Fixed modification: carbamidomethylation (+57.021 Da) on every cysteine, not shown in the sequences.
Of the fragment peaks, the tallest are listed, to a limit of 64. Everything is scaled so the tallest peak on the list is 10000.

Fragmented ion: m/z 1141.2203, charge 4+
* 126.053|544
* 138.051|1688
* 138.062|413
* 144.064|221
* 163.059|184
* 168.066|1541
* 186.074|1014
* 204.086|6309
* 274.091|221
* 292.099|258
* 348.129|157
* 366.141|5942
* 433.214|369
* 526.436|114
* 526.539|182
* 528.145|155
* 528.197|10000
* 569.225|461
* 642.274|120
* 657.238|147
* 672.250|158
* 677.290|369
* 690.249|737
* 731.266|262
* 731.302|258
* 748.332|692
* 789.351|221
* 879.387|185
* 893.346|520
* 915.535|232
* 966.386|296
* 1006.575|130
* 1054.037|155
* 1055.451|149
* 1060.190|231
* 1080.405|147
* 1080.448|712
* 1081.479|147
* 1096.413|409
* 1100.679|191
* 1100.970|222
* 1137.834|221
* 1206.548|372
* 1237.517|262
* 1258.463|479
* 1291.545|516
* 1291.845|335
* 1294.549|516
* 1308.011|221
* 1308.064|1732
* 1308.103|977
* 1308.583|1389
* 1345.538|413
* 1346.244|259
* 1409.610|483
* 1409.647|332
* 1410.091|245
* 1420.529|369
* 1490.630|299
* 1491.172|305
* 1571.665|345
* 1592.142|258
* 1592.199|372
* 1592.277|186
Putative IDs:
- IYYSDFSNQTINSMAEDGSNR, glycosylated (about 2150 Da of glycan, composition uncertain) 0.90
Explained peaks:
144.064,ox HexNAc fragment
168.066,ox HexNAc-2H2O
186.074,ox HexNAc-H2O
204.086,ox HexNAc
366.141,ox HexHexNAc
433.214,y4
528.197,ox Hex2HexNAc
642.274,b5
677.290,y6
731.302,y7-17
748.332,y7
789.351,b6
966.386,y9
1080.448,y10
1206.548,Y0^2
1294.549,y12
1308.064,Y1^2
1409.610,Y2^2
1490.630,Y3^2
1571.665,Y4^2

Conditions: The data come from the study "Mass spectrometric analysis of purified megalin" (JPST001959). Source species: Rattus rattus. Digestion: trypsin. MS used: TripleTOF 5600.